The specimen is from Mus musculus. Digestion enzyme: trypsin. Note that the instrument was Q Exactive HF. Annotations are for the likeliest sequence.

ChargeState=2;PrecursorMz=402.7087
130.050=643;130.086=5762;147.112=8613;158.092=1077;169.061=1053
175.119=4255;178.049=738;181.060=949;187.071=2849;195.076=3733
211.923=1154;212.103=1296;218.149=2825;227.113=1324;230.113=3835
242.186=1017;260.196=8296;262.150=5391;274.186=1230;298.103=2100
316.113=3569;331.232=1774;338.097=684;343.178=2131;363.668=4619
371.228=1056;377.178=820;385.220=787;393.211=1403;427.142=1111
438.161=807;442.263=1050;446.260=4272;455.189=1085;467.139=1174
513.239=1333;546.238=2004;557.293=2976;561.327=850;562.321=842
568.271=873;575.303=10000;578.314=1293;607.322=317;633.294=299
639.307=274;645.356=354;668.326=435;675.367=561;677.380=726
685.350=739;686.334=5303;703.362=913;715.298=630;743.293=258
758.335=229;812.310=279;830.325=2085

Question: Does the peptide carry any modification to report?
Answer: None to report.

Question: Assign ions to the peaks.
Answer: 147.11 (y(1)), 260.20 (y(2)), 446.26 (y(4)), 575.30 (y(5)), 703.36 (y(6)), 230.11 (b(2)), 130.09 (y(1)-NH3), 242.19 (y(2)-H2O), 371.23 (y(3)-H2O), 557.29 (y(5)-H2O), 685.35 (y(6)-H2O), 686.33 (y(6)-NH3), 343.18 (y(6)-H2O 2+), 212.10 (b(2)-H2O), 169.06 (internal EG-H2O), 187.07 (internal EG), 298.10 (internal EGE-H2O), 316.11 (internal EGE)

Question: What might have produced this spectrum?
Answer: TQEGELK, probability 0.98

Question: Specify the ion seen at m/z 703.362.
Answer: The annotation at m/z 703.362 is y(6), which stands for the last 6 residues (QEGELK), charge 1+.

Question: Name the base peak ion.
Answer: It is y(5) at m/z 575.303: the last 5 residues (EGELK), charge 1+.